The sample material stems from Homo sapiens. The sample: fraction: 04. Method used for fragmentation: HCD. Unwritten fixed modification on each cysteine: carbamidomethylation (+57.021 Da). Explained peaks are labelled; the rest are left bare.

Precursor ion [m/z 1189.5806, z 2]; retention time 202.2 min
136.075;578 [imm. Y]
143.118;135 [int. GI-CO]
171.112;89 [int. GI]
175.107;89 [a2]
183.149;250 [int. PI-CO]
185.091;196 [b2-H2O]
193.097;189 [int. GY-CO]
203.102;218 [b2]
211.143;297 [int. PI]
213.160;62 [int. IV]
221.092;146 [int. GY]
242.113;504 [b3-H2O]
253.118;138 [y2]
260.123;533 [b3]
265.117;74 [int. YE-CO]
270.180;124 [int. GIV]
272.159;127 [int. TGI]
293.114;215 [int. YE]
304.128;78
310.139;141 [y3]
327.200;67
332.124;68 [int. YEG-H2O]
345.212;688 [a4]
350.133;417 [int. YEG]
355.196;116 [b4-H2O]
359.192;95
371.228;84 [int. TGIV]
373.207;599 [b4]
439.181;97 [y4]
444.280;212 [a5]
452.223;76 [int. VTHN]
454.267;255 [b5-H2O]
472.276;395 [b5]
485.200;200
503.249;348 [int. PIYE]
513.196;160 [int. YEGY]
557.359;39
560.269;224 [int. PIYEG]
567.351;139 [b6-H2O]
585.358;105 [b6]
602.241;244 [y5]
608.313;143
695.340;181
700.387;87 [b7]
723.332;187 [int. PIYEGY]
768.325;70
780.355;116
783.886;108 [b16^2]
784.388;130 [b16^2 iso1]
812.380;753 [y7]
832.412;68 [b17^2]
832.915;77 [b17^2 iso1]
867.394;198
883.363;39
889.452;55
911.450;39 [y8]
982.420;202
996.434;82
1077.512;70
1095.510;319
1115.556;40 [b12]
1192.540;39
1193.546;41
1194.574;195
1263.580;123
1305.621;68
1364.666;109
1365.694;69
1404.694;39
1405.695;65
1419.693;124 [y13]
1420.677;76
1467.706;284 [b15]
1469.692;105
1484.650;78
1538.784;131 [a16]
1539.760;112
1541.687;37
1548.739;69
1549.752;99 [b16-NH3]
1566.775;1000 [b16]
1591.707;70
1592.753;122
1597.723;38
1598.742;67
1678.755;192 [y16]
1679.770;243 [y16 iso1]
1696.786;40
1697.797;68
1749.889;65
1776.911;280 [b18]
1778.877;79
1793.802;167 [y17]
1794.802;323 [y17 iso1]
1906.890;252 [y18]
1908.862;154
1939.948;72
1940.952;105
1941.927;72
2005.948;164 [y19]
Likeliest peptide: TTGIVLDSGDGVTHNVPIYEGYA
Confidence in the match: 0.99
Modified residues: none; Monoisotopic mass: 2377.1438 Da; Precursor error: +1.2 ppm; Cleavages seen: 15 of 22; Residues the ladder does not order: S8-D10, G11-V12, T13-N15, Y22-A23